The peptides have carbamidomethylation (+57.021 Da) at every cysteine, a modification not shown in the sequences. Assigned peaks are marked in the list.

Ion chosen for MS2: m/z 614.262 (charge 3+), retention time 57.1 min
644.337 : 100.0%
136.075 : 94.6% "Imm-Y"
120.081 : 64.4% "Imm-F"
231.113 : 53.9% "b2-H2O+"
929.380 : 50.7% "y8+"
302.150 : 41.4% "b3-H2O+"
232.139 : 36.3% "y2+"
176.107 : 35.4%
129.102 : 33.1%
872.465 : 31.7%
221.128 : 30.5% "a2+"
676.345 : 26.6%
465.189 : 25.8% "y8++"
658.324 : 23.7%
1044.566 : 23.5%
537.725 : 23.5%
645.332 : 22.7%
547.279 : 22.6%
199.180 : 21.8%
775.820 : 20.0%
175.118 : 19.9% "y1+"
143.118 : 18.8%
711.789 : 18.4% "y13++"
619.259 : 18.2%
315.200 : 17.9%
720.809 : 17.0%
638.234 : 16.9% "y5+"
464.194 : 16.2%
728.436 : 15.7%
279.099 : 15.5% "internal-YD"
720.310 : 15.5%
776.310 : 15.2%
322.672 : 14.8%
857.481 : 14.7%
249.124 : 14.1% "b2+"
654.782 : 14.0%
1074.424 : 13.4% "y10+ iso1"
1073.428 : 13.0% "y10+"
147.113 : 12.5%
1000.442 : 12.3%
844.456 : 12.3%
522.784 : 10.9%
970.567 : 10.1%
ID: FTAVYDAGSPGHMCDGR - good
Mods: only the fixed ones
Molecular formula: C77H113N23O26S2
Calculated mass: 1839.7669 Da
Backbone bonds with an ion: 7 of 16
Measured neutral mass: 1839.764 Da

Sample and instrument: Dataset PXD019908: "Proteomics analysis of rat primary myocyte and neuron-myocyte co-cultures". The sample was taken from Rattus norvegicus. Proteins were proteolysed with trypsin. Mass spectrometer: Q Exactive.